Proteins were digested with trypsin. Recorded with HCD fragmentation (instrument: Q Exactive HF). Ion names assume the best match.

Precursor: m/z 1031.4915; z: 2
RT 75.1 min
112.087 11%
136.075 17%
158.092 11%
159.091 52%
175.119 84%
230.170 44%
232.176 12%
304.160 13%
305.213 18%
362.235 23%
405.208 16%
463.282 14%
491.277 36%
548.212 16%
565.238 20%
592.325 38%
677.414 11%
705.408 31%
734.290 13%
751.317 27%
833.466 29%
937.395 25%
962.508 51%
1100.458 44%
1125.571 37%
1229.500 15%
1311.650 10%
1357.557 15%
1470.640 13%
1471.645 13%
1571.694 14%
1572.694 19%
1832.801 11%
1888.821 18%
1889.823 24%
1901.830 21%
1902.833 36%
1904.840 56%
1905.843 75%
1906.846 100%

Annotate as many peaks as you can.
112.087 (immonium R-NH3), 136.075 (immonium Y), 158.092 (y1-NH3+), 159.091 (immonium W), 175.119 (y1+), 304.160 (y2+), 305.213 (tag ion), 362.235 (b1+), 405.208 (y3+), 463.282 (a2+), 491.277 (b2+), 548.212 (y4-NH3+), 565.238 (y4+), 592.325 (b3+), 677.414 (a4+), 705.408 (b4+), 734.290 (y5-NH3+), 751.317 (y5+), 833.466 (b5+), 937.395 (y6+), 962.508 (b6+), 1100.458 (y7+), 1125.571 (b7+), 1229.500 (y8+), 1311.650 (b8+), 1357.557 (y9+), 1470.640 (y10+), 1471.645 (y10+ isotope), 1571.694 (y11+), 1572.694 (y11+ isotope)

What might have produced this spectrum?
(+304.21)-GETLQEYWWC(+57.02)TER
Chance of being right: 99%

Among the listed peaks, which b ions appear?
b1, b2, b3, b4, b5, b6, b7 and b8.

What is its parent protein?
Adenosylhomocysteinase 1 (SAHH1, O23255), residues 111 to 123 (not unique: other genes encoding it, 4).

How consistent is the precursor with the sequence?
Theoretical m/z = 1031.4866, thus error = +4.7 ppm.